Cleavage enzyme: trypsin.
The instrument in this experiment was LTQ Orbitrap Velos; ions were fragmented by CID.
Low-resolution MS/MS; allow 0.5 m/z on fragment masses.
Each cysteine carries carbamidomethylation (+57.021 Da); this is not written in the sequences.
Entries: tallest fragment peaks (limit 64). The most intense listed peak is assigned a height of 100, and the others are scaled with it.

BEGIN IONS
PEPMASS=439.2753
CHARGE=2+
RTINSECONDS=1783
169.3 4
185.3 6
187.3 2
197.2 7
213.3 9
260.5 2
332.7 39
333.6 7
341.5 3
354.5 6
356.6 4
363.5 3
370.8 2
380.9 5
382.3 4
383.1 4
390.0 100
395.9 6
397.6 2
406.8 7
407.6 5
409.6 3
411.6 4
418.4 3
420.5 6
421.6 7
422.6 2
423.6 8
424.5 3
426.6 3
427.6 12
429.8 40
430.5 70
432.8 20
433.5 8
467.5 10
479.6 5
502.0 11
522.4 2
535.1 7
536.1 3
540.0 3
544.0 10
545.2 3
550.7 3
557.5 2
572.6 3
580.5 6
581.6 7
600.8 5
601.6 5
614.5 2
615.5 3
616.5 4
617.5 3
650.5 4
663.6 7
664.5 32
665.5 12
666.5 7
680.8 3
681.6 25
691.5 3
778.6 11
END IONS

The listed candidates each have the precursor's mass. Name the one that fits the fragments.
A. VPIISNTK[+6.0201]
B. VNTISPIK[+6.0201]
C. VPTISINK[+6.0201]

Pick C, VPTISINK[+6.0201]. How many b and y ions does each candidate match? 6 for A, 5 for B and 8 for C.

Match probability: 0.85
Marked peaks: 467.5 (y_4); 580.5 (y_5); 681.6 (y_6); 778.6 (y_7); 390.0 (y_7^2); 197.2 (b_2); 663.6 (y_6-H2O); 664.5 (y_6-NH3); 169.3 (a_2); 430.5 (precursor-H2O^2); 665.5 (y_6-NH3+i)